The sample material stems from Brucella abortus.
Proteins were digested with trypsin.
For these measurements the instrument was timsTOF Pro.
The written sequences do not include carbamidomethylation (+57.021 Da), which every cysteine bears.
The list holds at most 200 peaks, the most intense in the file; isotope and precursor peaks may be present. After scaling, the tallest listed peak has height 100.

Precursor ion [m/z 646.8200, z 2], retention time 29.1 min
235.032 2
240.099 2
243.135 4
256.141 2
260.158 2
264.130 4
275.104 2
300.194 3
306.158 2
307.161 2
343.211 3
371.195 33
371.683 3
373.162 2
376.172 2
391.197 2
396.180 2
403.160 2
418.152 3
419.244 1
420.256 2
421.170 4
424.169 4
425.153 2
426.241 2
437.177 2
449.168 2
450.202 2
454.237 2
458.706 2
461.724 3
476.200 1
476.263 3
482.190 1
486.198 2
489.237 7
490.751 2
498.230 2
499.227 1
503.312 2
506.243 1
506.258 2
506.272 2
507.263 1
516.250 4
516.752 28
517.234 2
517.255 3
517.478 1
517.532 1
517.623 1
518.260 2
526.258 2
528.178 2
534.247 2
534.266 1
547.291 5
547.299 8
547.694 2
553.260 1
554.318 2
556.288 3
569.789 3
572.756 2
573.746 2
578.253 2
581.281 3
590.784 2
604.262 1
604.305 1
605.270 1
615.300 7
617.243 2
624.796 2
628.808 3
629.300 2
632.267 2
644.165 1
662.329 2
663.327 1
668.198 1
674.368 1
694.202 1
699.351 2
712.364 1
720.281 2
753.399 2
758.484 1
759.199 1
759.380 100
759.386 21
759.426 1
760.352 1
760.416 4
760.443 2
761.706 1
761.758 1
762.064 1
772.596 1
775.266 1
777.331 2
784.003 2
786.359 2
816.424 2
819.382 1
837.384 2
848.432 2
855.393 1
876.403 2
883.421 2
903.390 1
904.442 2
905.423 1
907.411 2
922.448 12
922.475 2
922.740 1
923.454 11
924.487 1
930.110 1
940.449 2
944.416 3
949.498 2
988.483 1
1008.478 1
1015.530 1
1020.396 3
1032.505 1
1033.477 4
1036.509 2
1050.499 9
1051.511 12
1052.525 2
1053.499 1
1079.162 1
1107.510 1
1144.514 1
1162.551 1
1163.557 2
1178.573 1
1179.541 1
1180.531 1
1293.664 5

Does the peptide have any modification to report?
No.

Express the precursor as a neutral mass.
1291.625 Da [(m/z − 1.00728) × 2].

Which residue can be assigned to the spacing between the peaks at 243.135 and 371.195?
Between the peaks lies a gap of 128.060, matching glutamine (Q), for which the residue mass is 128.059.

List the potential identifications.
  LEQYPDQLMR	firm

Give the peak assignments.
243.14,b2
306.16,y2
371.20,b3
371.68,y6-NH3^2
403.16,EQY-H2O internal
419.24,y3
421.17,EQY internal
461.72,y7^2
506.26,a4
507.26,a4+i
516.25,b4-H2O
516.75,y8-H2O^2
517.23,b4-NH3
517.26,y8-H2O^2+i
534.25,b4
547.30,y4
581.28,y9-H2O^2
662.33,y5
663.33,y5+i
759.38,y6
904.44,y7-H2O
905.42,y7-NH3
922.45,y7
923.45,y7+i
1032.51,y8-H2O
1033.48,y8-NH3
1050.50,y8
1179.54,y9

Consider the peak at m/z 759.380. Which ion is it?
The peak at m/z 759.380 is assigned to y6, which represents the last 6 residues (PDQLMR), charge 1+.

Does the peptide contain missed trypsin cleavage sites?
Missed cleavages: none.

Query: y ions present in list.
y2, y3, y4, y5, y6, y7, y8 and y9.